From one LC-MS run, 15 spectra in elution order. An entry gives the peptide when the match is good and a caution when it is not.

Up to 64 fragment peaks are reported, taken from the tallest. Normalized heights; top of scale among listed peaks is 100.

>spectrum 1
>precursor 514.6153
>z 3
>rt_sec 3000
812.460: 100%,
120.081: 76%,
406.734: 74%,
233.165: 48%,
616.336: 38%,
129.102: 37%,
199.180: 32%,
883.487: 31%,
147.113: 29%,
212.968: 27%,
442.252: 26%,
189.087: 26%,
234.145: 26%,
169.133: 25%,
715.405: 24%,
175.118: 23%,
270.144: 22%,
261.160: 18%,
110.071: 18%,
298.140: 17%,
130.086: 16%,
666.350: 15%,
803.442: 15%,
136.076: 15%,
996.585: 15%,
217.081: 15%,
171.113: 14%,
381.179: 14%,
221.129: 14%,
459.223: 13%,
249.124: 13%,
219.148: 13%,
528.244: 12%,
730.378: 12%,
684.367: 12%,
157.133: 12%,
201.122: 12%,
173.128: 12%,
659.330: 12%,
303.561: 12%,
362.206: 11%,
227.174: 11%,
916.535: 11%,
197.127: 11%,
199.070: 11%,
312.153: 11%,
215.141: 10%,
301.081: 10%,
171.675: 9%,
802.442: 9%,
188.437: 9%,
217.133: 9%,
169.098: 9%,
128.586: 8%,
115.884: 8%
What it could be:
1. SEVT(-h2o)FLAPVTRPDK (confidence 0.65)
2. S(-h2o)EVTFLAPVTRPDK (confidence 0.10)
3. SE(-h2o)VTFLAPVTRPDK (confidence 0.10)
Same sequence; the site is what is uncertain.
Observed mass: 1540.824 Da
Fragment annotation, assuming the first:
147.11: y1
616.34: y5
715.41: y6
812.46: y7
406.73: y7(2+)
883.49: y8
442.25: y8(2+)
996.59: y9
217.08: b2
659.33: b6
730.38: b7
129.10: y1-H2O
130.09: y1-NH3
199.07: b2-H2O
298.14: b3-H2O
381.18: b4-H2O
528.24: b5-H2O
189.09: a2
169.10: internal AP
169.13: internal PV-CO
173.13: internal VT-CO
197.13: internal PV
201.12: internal VT
233.17: internal FL-CO
261.16: internal FL
312.15: internal EVT(-h2o)
459.22: internal EVT(-h2o)F
120.08: immonium F

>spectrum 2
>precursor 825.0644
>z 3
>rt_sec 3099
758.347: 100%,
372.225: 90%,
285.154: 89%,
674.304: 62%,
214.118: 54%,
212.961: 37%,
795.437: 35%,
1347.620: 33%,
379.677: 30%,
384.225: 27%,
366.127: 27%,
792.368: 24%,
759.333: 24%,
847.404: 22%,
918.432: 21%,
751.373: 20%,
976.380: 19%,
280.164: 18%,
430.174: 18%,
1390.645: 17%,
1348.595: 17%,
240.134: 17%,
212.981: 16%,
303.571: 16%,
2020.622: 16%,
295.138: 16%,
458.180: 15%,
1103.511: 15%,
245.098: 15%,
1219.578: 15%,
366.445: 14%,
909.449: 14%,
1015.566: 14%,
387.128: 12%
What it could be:
1. VNAVNPTVVMTPM(ox)GQAAW(ox)SDPQK (confidence 0.35)
Observed mass: 2472.171 Da
Fragment annotation:
372.23: y3
918.43: y8
1103.51: y10
674.30: y12(2+)
214.12: b2
285.15: b3
384.23: b4
795.44: b8
758.35: y6-H2O
759.33: y6-NH3
379.68: y6-H2O(2+)
245.10: internal PM(ox)
430.17: internal PM(ox)GQ

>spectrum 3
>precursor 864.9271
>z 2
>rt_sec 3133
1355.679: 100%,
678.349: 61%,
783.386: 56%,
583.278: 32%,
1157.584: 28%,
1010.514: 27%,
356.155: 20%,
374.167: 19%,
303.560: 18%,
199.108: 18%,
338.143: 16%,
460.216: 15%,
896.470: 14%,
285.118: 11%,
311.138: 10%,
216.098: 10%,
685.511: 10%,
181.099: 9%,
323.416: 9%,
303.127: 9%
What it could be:
1. STGGAPTFNITVTM(diox)TAK (confidence 0.35)
Observed mass: 1727.840 Da
Fragment annotation:
583.28: y5
783.39: y7
896.47: y8
1010.51: y9
1157.58: y10
1355.68: y12
678.35: y12(2+)
303.13: b4
374.17: b5
285.12: b4-H2O
356.16: b5-H2O
199.11: internal PT
216.10: internal TGG
460.22: internal PTFN

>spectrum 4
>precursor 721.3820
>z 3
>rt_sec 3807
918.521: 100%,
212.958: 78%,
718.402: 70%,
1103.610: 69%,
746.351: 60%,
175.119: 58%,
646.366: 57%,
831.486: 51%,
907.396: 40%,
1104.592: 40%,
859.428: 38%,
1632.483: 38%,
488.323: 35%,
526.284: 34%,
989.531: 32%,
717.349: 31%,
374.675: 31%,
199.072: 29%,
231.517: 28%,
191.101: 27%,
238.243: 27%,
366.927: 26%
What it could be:
1. C(pam)KDIGSALQANASLTELSLR as its M+1 isotope (confidence 0.90)
Modified residues: propionamide on C1 | Intensity explained: 48% | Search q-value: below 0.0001 | Protein match: Ribonuclease inhibitor (RNH1, A0AAA9SSX1) | Observed mass: 2161.124 Da (M+1 peak)
Fragment annotation:
175.12: y1
488.32: y4
718.40: y6
831.49: y7
918.52: y8
1103.61: y10
746.35: b7
859.43: b8

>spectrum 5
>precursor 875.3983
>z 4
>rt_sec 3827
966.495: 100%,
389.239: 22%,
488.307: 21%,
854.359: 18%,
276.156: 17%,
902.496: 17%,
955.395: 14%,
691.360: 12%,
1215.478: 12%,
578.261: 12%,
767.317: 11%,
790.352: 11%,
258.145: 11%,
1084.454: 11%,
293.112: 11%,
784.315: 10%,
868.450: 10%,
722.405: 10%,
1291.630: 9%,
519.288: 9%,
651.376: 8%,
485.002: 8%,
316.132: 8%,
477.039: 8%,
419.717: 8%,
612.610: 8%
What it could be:
1. LTEELQTVENGYHDNPTLEVMETSSEM(ox)QEK as its M+1 isotope (confidence 0.50)
2. LTEELQTVEN(deam)GYHDNPTLEVMETSSEM(ox)QEK (confidence 0.05)
The 1 Da shift has two readings: isotope or deamidation.
Observed mass: 3497.564 Da (M+1 peak)
Fragment annotation, assuming the first:
276.16: y2
767.32: y6
854.36: y7
955.40: y8
1084.45: y9
1215.48: y10
258.15: y2-H2O
790.35: y7-CH4SO

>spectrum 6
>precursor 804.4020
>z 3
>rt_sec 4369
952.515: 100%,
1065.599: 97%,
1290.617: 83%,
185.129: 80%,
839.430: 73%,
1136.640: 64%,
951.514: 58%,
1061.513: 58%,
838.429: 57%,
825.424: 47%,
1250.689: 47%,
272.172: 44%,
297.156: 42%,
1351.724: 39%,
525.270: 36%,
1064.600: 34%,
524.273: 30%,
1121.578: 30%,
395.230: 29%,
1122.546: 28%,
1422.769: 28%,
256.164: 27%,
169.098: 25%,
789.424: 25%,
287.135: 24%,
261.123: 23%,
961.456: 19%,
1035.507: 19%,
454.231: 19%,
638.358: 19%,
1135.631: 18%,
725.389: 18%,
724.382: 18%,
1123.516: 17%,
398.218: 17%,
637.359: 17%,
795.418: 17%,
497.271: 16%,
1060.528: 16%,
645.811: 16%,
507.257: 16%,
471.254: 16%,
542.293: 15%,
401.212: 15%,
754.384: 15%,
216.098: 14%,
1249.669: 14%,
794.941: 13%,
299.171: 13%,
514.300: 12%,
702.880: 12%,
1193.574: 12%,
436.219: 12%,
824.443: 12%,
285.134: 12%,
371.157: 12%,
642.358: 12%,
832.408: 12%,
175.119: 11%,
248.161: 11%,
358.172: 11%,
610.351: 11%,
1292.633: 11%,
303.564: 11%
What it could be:
1. FHILN(deam)QAPAQPASDMFQLEPR (confidence 0.60)
2. FHILNQ(deam)APAQPASDMFQLEPR (confidence 0.35)
Same sequence; the site is what is uncertain.
Protein match: Cadherin-16 (CDH16, Q5E9G7) | Observed mass: 2410.184 Da
Fragment annotation, assuming the first:
175.12: y1
272.17: y2
401.21: y3
514.30: y4
642.36: y5
789.42: y6
1035.51: y8
1122.55: y9
1193.57: y10
1290.62: y11
645.81: y11(2+)
285.13: b2
398.22: b3
754.38: b6
825.42: b7
497.27: b9(2+)
1121.58: b10
1061.51: b19-H2O(2+)
297.16: internal QAP
371.16: internal PASD

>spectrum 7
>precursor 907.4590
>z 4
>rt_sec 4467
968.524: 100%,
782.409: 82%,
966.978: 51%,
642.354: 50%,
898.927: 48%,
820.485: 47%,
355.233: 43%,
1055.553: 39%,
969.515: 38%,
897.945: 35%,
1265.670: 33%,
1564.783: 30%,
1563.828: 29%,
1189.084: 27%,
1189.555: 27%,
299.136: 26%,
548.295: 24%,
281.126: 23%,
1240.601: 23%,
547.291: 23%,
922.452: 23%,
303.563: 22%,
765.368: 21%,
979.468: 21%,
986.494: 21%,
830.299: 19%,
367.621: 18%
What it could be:
1. QLLLPSEEDSGAGPPLEGDGVPGGSPLSPTQPQEIR as its M+2 isotope (confidence 0.60)
Observed mass: 3625.807 Da (M+2 peak)
Fragment annotation:
642.35: y5
968.52: y8
1055.55: y9
1265.67: y11
1563.83: y15
782.41: y15(2+)
355.23: b3
1240.60: b12
299.14: internal PGGS

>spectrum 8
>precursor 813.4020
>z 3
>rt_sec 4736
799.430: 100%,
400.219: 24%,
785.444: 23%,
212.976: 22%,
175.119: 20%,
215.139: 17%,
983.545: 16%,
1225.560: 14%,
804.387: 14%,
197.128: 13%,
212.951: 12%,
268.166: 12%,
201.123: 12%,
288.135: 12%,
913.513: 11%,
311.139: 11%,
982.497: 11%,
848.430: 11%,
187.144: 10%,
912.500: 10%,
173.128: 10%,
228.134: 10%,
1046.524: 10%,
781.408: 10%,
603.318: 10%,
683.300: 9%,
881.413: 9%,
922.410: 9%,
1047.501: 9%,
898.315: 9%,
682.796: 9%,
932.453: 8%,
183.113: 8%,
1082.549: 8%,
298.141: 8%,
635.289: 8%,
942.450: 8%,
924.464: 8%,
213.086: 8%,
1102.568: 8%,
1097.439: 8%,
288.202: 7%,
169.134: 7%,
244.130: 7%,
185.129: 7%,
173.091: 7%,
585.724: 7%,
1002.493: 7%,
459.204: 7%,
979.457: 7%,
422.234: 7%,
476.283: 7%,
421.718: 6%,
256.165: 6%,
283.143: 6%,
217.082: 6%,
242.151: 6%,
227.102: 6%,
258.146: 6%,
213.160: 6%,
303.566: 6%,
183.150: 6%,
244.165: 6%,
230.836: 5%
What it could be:
1. ASC(pam)SDSEFAQALTAALPPESLTR as its M+2 isotope (confidence 0.90)
Modified residues: propionamide on C3 | Intensity explained: 31% | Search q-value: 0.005 | Protein match: MICOS complex subunit MIC60 (IMMT, F1MXX0) | Observed mass: 2437.184 Da (M+2 peak)
Fragment annotation:
175.12: y1
476.28: y4
799.43: y7
400.22: y7(2+)
912.50: y8
983.55: y9
898.32: b8
1097.44: b10
781.41: y7-H2O
244.13: internal TAA
256.17: internal AAL

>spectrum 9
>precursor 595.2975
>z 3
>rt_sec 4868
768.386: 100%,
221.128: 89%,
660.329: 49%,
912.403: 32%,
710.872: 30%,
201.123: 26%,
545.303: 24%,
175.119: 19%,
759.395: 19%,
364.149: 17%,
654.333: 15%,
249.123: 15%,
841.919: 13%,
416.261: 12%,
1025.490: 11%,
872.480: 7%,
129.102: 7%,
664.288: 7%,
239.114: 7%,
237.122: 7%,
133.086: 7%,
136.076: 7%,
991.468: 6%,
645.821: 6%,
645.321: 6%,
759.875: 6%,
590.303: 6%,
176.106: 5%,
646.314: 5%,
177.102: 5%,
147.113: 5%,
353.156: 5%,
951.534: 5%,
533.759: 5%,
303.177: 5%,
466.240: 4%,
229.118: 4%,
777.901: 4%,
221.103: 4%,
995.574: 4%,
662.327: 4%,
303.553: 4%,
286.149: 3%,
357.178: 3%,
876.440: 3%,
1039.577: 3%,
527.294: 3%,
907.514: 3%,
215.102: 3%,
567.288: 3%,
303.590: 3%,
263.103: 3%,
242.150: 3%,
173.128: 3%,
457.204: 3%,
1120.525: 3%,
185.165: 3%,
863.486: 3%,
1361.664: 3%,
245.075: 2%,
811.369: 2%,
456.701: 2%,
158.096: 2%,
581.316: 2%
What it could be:
1. TFDIQLGDIVDEIQR + a sodium ion in place of a proton (+21.982 Da) (site open) (confidence 0.90)
Protein match: Peroxisomal bifunctional enzyme (EHHADH, A0AAA9SND8) | Observed mass: 1782.871 Da
Fragment annotation:
175.12: y1
303.18: y2
416.26: y3
545.30: y4
660.33: y5
759.40: y6
872.48: y7
533.76: y9(2+)
590.30: y10(2+)
654.33: y11(2+)
710.87: y12(2+)
768.39: y13(2+)
841.92: y14(2+)
249.12: b2
364.15: b3
912.40: b8
1025.49: b9
286.15: y2-NH3
527.29: y4-H2O
645.32: y11-H2O(2+)
645.82: y11-NH3(2+)
759.88: y13-NH3(2+)
221.13: a2
201.12: internal DI-CO
215.10: internal VD
229.12: internal DI
242.15: internal IQ
245.08: internal DE
263.10: internal FD
357.18: internal DIQ

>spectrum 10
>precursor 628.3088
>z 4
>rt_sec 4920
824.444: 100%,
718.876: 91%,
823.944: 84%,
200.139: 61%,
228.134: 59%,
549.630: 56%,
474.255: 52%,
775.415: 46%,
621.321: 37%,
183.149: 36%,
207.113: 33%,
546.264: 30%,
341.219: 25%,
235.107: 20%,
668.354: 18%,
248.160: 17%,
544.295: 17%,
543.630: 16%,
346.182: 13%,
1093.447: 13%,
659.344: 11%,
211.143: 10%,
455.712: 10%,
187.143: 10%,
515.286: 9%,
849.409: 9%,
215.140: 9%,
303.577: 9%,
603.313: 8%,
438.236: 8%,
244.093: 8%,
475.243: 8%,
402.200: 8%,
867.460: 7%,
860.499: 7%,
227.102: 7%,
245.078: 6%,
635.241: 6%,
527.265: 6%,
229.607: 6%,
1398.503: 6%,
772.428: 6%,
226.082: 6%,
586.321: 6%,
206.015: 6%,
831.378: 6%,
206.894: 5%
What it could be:
1. NIIPFDQM(ox)TIEDLNEVFPETK as its M+1 isotope (confidence 0.80)
2. NIIPFDQM(ox)TIEDLN(deam)EVFPETK (confidence 0.05)
The 1 Da shift has two readings: isotope or deamidation.
Protein match: ATP synthase peripheral stalk subunit d, mitochondrial (ATP5PD, P13620) | Observed mass: 2509.206 Da (M+1 peak)
Fragment annotation, assuming the first:
248.16: y2
474.26: y4
621.32: y5
228.13: b2
341.22: b3
603.31: y5-H2O
200.14: a2

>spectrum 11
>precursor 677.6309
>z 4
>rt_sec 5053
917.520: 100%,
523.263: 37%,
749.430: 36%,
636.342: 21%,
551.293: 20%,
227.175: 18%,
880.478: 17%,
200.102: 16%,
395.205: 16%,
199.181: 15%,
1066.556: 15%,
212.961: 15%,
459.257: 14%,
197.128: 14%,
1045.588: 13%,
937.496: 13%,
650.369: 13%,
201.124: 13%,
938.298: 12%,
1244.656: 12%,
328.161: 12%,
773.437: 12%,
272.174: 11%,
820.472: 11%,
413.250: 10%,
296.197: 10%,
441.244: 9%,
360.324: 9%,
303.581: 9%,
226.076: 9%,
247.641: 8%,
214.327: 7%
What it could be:
1. GIPVVIDADGLWLIAQQPALIQGYR as its M+1 isotope (confidence 0.90)
Modified residues: none | Intensity explained: 70% | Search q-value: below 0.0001 | Protein match: ATP-dependent (S)-NAD(P)H-hydrate dehydratase (NAXD, E1BNQ4) | Observed mass: 2706.494 Da (M+1 peak)
Fragment annotation:
395.21: y3
523.26: y4
636.34: y5
749.43: y6
820.47: y7
917.52: y8
459.26: y8(2+)
1045.59: y9
1244.66: y11
880.48: b9
937.50: b10
197.13: internal PV
199.18: internal LI-CO
200.10: internal AQ
227.18: internal LI
296.20: internal PVV
328.16: internal AQQ
441.24: internal IAQQ

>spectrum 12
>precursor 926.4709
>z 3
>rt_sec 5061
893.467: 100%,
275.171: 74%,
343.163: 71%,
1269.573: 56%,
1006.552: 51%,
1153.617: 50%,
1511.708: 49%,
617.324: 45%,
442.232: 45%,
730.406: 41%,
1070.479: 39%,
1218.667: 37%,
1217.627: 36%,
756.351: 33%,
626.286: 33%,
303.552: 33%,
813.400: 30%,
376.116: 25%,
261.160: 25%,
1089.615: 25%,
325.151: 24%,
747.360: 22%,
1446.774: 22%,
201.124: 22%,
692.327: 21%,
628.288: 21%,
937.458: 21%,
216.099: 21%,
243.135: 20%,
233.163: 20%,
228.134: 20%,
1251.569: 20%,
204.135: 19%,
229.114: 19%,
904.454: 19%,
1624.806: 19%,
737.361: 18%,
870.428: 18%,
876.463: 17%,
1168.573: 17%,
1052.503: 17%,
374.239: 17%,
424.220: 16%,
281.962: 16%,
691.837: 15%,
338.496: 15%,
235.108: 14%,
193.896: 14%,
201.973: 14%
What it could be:
1. (fo)-VTNVGDGTTHSTALELFLYLNEVAGK (confidence 0.80)
Observed mass: 2776.391 Da
Fragment annotation:
204.14: y2
275.17: y3
374.24: y4
617.32: y6
730.41: y7
893.47: y8
1006.55: y9
1153.62: y10
1168.57: y22(2+)
229.11: b2
343.16: b3
442.23: b4
1269.57: b13
691.84: b14(2+)
1511.71: b15
756.35: b15(2+)
1624.81: b16
876.46: y8-NH3
325.15: b3-H2O
424.22: b4-H2O
1251.57: b13-H2O
626.29: b13-H2O(2+)
747.36: b15-H2O(2+)
201.12: a2
216.10: internal TN
228.13: internal LN
233.16: internal LF-CO
243.14: internal LE
261.16: internal LF

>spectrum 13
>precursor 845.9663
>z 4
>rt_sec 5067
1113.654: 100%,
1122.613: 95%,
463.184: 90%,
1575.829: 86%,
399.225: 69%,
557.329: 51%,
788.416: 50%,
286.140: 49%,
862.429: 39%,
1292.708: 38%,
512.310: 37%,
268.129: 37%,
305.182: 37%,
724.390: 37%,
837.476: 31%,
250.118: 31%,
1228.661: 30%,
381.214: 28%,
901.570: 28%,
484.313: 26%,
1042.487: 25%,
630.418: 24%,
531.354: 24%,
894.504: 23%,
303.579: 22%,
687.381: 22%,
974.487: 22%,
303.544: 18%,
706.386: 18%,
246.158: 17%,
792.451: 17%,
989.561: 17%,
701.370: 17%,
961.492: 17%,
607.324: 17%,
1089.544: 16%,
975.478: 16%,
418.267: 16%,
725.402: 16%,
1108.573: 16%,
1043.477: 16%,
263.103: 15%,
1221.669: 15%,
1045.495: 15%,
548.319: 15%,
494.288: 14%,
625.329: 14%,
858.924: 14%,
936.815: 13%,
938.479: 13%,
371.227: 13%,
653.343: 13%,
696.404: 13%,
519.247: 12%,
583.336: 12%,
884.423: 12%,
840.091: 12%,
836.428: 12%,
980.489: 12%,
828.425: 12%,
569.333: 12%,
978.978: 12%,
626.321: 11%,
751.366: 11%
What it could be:
1. ALAGGPSAVLGLDVAPSTLLPSYDPDTGLVLLTGK as its M+2 isotope (confidence 0.90)
Modified residues: none | Intensity explained: 63% | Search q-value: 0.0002 | Protein match: Coronin-7 (CORO7, Q0V8F1) | Observed mass: 3379.836 Da (M+2 peak)
Fragment annotation:
305.18: y3
418.27: y4
531.35: y5
630.42: y6
901.57: y9
1113.65: y11
557.33: y11(2+)
1228.66: y12
1575.83: y15
788.42: y15(2+)
625.33: b8
724.39: b9
837.48: b10
894.50: b11
1122.61: b13
1221.67: b14
1292.71: b15
548.32: y11-H2O(2+)
687.38: y13-H2O(2+)
607.32: b8-H2O
706.39: b9-H2O
989.56: b12-H2O
696.40: a9
286.14: internal GLD
371.23: internal SAVL
399.23: internal LGLD
463.18: internal PSYD
512.31: internal PSTLL

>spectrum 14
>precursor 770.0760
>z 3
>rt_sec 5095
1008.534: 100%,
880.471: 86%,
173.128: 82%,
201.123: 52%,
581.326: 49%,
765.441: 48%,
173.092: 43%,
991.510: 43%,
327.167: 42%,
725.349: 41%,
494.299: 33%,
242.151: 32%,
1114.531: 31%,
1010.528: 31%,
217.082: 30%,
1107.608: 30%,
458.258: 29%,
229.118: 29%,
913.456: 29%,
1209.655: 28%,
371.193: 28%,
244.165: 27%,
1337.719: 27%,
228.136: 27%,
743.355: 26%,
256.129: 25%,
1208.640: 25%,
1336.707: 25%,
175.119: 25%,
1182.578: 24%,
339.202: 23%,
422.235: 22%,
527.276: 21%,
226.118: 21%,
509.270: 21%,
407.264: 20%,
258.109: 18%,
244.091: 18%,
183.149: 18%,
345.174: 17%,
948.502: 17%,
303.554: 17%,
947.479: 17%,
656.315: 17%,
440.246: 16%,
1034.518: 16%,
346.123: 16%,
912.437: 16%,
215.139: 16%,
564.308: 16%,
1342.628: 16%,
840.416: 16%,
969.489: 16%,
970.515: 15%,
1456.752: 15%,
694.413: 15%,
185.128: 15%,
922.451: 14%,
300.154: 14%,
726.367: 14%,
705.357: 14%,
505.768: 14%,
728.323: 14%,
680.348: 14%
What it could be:
1. TATALSESPLGATVQDALSSFLK as its M+1 isotope (confidence 0.99)
Modified residues: none | Intensity explained: 64% | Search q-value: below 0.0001 | Protein match: Regulator of microtubule dynamics protein 3 (RMDN3, Q1JQC5) | Observed mass: 2307.206 Da (M+1 peak)
Fragment annotation:
407.26: y3
494.30: y4
581.33: y5
694.41: y6
765.44: y7
880.47: y8
1008.53: y9
1107.61: y10
1208.64: y11
1336.71: y13
173.09: b2
345.17: b4
458.26: b5
564.31: y5-NH3
339.20: y6-NH3(2+)
991.51: y9-NH3
256.13: b3-H2O
327.17: b4-H2O
440.25: b5-H2O
527.28: b6-H2O
656.32: b7-H2O
743.36: b8-H2O
840.42: b9-H2O
1010.53: b11-H2O
1182.58: b13-H2O
173.13: internal LS-CO
185.13: internal AL
201.12: internal LS
217.08: internal SE
242.15: internal LGA
244.09: internal QD
300.15: internal DAL
1337.72: y13 M+1

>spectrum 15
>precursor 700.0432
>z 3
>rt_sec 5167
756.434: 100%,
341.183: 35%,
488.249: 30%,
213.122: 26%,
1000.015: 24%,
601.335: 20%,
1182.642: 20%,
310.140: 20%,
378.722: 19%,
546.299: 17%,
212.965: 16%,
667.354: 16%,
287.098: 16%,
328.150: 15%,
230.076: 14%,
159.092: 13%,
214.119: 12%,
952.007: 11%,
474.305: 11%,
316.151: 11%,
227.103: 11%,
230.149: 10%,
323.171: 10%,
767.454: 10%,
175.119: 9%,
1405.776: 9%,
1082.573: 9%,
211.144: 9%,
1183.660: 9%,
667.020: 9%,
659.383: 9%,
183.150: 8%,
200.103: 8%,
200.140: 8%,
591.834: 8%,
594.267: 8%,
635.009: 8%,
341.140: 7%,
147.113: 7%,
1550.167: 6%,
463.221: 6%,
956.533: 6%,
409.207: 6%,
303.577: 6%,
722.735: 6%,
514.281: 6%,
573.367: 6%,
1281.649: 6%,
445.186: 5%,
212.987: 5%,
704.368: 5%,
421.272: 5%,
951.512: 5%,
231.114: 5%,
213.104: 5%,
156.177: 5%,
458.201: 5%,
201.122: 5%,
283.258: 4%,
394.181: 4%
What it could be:
1. (fo)-IAQFLSDIPETVPLSAVNR (confidence 0.90)
Modified residues: formylation on the N-terminus | Mass error: -1.4 ppm | Intensity explained: 56% | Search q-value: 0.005 | Protein match: Acetyl-CoA acyltransferase 1 (ACAA1, Q3ZC41) | Observed mass: 2097.108 Da
Fragment annotation:
175.12: y1
546.30: y5
659.38: y6
756.43: y7
378.72: y7(2+)
1182.64: y11
591.83: y11(2+)
213.12: b2
341.18: b3
488.25: b4
601.34: b5
323.17: b3-H2O
183.15: internal IP-CO
200.10: internal AQ
201.12: internal LS
211.14: internal IP
214.12: internal VN
227.10: internal PE
310.14: internal PET-H2O
316.15: internal LSD
328.15: internal PET
463.22: internal FLSD

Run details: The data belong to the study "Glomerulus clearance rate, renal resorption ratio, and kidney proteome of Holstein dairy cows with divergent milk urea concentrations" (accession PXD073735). The biological material was derived from Bos taurus. The sample: strain: German Holstein; material: kidney cortex and medulla; medium: total mixed ration, 15% crude protein. Protein digestion was performed with trypsin. The instrument was Q Exactive HF.